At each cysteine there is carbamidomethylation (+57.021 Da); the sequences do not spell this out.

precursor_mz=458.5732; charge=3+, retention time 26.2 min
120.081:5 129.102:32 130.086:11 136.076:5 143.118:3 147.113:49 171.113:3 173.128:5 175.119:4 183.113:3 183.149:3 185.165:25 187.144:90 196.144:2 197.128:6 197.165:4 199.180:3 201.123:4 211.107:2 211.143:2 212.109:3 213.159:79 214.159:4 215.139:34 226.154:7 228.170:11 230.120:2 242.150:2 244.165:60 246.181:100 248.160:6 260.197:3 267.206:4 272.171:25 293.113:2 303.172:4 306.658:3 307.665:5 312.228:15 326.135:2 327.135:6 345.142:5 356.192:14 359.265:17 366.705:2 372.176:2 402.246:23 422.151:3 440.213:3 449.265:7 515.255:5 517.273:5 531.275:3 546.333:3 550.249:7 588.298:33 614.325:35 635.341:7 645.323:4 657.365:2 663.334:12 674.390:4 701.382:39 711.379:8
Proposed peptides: not identified
Measured neutral mass: 1372.698 Da

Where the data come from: Digestion enzyme: trypsin. Fragmentation: HCD; instrument: Orbitrap Exploris 480.